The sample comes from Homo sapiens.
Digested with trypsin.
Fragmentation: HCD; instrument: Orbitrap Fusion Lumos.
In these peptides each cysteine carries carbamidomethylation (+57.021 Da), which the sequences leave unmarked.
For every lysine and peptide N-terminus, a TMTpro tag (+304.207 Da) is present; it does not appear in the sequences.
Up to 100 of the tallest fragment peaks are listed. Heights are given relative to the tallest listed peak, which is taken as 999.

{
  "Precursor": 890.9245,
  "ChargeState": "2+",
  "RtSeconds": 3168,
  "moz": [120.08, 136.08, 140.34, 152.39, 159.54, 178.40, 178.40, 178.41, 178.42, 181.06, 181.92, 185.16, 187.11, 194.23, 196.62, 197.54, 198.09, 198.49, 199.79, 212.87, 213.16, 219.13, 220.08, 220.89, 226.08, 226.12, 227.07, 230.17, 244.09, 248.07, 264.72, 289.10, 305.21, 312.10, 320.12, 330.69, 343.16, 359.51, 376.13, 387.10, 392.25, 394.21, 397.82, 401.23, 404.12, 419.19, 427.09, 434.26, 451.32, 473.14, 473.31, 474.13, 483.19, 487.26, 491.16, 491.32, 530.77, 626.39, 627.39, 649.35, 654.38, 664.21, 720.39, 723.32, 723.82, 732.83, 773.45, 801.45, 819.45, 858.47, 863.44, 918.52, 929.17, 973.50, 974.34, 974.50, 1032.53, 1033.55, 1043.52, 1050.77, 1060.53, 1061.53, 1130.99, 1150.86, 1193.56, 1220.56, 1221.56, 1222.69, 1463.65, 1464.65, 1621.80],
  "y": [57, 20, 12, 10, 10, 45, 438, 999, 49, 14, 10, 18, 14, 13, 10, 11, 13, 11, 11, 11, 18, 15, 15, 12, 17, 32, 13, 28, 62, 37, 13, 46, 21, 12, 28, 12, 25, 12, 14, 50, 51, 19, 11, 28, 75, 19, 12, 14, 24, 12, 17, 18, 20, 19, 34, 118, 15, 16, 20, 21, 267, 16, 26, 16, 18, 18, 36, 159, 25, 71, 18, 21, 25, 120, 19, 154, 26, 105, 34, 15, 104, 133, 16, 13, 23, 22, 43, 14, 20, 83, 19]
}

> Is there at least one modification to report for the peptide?
No, none to report.

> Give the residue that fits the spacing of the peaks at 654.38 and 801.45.
The residue matching the gap of 147.07 is phenylalanine (F), residue mass 147.07.

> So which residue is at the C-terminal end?
It is serine (S).

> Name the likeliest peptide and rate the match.
SVYFGDSCQDVLS, probability 99%

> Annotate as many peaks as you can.
y(2) (219.13), b(1) (392.25), b(2) (491.32), b(3) (654.38), b(4) (801.45), b(5) (858.47), b(6) (973.50), b(7) (1060.53), b(8) (1220.56), b(10) (1463.65), b(2)-H2O (473.31), a(3) (626.39), a(4) (773.45), a(7) (1032.53), internal FGD (320.12), internal QDV (343.16), internal SCQ (376.13), internal CQD (404.12), internal YFGD (483.19), internal DSCQ (491.16), immonium F (120.08), immonium Y (136.08), whole tag (305.21), b(7) 13C (1061.53)

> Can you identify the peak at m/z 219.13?
The peak at m/z 219.13 comes from y(2), that is, the last 2 residues (LS), charge 1+.